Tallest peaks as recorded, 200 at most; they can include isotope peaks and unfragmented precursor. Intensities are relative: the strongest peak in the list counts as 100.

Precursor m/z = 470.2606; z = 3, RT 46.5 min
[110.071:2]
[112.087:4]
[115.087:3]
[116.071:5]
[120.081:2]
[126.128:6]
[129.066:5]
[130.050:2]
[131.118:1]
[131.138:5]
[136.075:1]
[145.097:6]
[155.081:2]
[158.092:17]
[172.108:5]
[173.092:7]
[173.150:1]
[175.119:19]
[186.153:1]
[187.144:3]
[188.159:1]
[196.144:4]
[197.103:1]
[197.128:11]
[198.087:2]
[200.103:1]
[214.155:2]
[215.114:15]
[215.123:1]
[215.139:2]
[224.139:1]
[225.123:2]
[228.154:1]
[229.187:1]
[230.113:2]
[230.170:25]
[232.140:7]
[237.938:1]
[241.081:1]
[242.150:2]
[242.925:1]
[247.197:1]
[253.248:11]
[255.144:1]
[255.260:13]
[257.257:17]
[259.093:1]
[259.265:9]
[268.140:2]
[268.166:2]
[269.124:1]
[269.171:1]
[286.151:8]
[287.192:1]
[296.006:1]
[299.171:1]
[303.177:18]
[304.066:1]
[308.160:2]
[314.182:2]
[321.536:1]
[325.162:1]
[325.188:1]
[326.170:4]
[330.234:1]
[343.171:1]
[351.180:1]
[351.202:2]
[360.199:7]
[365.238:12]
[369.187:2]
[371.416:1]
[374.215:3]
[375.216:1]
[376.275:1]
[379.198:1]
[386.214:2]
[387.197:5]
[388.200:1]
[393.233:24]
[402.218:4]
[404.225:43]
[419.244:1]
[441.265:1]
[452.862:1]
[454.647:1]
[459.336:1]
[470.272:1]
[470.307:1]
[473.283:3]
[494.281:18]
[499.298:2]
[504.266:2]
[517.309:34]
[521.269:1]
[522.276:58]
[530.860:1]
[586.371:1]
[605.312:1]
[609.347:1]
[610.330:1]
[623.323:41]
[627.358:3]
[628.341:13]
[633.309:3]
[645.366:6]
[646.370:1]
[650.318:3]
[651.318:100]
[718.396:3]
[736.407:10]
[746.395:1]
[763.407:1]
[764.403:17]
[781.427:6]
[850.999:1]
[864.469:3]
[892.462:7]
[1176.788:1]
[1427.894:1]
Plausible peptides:
#1 (tmt)-YEELQITAGR (confidence 99%)
Mods: a TMT 6/10/11-plex tag on the N-terminus; Calculated mass: 1407.7561 Da; Bond coverage: 9 of 9; Measured neutral mass: 1407.760 Da
Fragment annotation:
175.119 → y1
232.140 → y2
303.177 → y3
404.225 → y4
517.309 → y5
645.366 → y6
393.233 → b1
522.276 → b2
651.318 → b3
764.403 → b4
892.462 → b5
158.092 → y1-NH3
215.114 → y2-NH3
286.151 → y3-NH3
386.214 → y4-H2O
387.197 → y4-NH3
499.298 → y5-H2O
627.358 → y6-H2O
628.341 → y6-NH3
314.182 → y6-H2O++
504.266 → b2-H2O
633.309 → b3-H2O
746.395 → b4-H2O
365.238 → a1
494.281 → a2
623.323 → a3
736.407 → a4
864.469 → a5
129.066 → int AG
145.097 → int TA-CO
155.081 → int TA-H2O
173.092 → int TA
187.144 → int IT-CO
197.128 → int IT-H2O
214.155 → int LQ-CO
215.139 → int IT
230.113 → int TAG
241.081 → int EE-H2O
242.150 → int LQ
259.093 → int EE
112.087 → R-NH3 immonium
136.075 → Y immonium
230.170 → whole tag
126.128 → reporter ion
131.138 → reporter ion
388.200 → y4-NH3 isotope
646.370 → y6 isotope

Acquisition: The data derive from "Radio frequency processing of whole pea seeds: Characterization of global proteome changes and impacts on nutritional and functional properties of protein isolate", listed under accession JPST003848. In terms of species, the sample is from Lathyrus oleraceus subsp. oleraceus. Conditions of this sample: material: seed protein isolate. Cleaved with trypsin. The peptides were measured on Q Exactive.